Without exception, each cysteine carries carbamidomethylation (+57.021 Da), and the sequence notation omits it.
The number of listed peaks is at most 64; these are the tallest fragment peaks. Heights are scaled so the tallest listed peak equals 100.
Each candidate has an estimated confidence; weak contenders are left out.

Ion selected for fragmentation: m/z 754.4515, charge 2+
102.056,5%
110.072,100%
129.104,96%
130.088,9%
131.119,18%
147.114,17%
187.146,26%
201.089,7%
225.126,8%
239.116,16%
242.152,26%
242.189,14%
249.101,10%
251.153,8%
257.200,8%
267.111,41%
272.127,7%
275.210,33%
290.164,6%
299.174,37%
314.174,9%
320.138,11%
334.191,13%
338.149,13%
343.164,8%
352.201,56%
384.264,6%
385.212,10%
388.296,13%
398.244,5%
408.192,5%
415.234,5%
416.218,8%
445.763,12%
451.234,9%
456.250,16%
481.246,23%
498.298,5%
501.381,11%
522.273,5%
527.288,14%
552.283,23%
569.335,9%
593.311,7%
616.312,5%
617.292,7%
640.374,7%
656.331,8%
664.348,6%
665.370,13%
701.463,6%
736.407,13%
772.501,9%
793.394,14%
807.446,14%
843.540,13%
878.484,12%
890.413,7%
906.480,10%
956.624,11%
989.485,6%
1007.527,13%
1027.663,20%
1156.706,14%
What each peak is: [(147.114, "y1"), (275.210, "y2"), (388.296, "y3"), (501.381, "y4"), (701.463, "y6"), (772.501, "y7"), (843.540, "y8"), (956.624, "y9"), (1027.663, "y10"), (1156.706, "y11"), (352.201, "b3"), (481.246, "b4"), (552.283, "b5"), (665.370, "b6"), (736.407, "b7"), (807.446, "b8"), (878.484, "b9"), (1007.527, "b10"), (129.104, "y1-H2O"), (130.088, "y1-NH3"), (257.200, "y2-H2O"), (334.191, "b3-H2O"), (187.146, "a2"), (201.089, "int. EA"), (239.116, "int. HE-CO"), (242.189, "int. LK"), (249.101, "int. HE-H2O"), (251.153, "int. LH"), (267.111, "int. HE"), (272.127, "int. AAE"), (314.174, "int. EAL"), (320.138, "int. HEA-H2O"), (338.149, "int. HEA"), (343.164, "int. AAAE"), (385.212, "int. EALA"), (451.234, "int. LHEA"), (102.056, "immonium E"), (110.072, "immonium H")]
Call: TLHEALAAAELLKK - 99%
Mods: none | Elemental formula: C68H118N18O20 | Theoretical neutral mass: 1506.8770 Da | Mass error: +7.6 ppm | Share of listed intensity explained: 74% | Bond coverage: 11 of 13 | Source protein: Transketolase (TKT, P29401) | Position in protein: 511-524 | Order not shown by the fragments: T1-H3

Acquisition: Origin (species): Homo sapiens. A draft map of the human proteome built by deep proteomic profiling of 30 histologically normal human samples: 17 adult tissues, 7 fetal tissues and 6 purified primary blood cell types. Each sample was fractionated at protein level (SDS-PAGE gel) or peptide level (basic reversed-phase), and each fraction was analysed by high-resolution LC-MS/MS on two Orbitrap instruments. The sample: clinical group: histologically normal; time: adult; material: B cells; extract: basic reversed-phase peptide fractionation; method: basic reversed-phase fractionation, LTQ Orbitrap Velos; fraction: 13. Fragmentation by HCD.